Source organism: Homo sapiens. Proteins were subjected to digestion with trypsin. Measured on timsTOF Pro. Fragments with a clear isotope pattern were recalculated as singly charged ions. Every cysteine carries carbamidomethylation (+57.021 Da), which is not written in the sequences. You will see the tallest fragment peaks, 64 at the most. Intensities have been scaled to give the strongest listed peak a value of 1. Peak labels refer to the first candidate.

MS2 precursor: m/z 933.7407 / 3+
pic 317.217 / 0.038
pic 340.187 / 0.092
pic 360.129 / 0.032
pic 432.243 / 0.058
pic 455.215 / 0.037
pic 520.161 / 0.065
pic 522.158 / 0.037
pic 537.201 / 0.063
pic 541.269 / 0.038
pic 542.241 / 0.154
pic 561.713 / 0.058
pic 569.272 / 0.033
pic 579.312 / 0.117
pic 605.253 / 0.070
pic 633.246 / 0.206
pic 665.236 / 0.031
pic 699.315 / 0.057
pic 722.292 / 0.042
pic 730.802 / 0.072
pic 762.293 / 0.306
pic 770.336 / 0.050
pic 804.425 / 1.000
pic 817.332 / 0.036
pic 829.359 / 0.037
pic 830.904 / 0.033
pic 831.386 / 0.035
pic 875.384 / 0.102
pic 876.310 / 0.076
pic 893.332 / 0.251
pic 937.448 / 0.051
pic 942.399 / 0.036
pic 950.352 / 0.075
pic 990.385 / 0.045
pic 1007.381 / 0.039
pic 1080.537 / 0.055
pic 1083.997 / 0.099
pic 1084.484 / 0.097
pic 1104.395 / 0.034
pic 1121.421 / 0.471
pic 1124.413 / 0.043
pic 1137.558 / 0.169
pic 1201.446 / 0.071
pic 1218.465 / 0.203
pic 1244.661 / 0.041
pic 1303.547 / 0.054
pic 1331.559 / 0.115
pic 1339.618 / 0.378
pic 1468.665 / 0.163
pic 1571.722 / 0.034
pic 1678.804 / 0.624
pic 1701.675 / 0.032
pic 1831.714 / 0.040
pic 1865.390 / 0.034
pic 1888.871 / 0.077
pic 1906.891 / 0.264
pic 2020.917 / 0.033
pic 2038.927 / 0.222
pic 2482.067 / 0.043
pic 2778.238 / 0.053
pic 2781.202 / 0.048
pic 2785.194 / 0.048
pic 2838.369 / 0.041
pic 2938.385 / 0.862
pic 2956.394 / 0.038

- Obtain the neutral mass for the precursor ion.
  Evaluating 3 × (m/z − 1.00728) gives 2798.200 Da.

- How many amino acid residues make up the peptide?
  Number of residues: 26.

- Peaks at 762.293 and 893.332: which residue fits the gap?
  That is a gap of 131.039, so it matches methionine (M) (residue mass 131.040).

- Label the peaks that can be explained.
  317.217,y3
432.243,y4
579.312,y5
804.425,y8
1080.537,y10
1137.558,y11
569.272,y11++
1339.618,y13
1468.665,y14
1678.804,y16
1906.891,y19
1083.997,y21++
360.129,b3
520.161,b4
633.246,b5
762.293,b6
893.332,b7
950.352,b8
1007.381,b9
1121.421,b10
1218.465,b11
1331.559,b12
830.904,y16-H2O++
831.386,y16-NH3++
1888.871,y19-H2O
2020.917,y20-NH3
876.310,b7-NH3
1104.395,b10-NH3
1201.446,b11-NH3
1701.675,b16-H2O
605.253,a5
340.187,internal-PLE
455.215,internal-PLEN[+0.9840]

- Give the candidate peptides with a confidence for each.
  1) NMNCIEMGGNPLEN[+0.9840]SGFEPGAFDGLK - 0.98

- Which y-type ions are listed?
  y3, y4, y5, y8, y10, y11, y13, y14, y16, y19 and y21.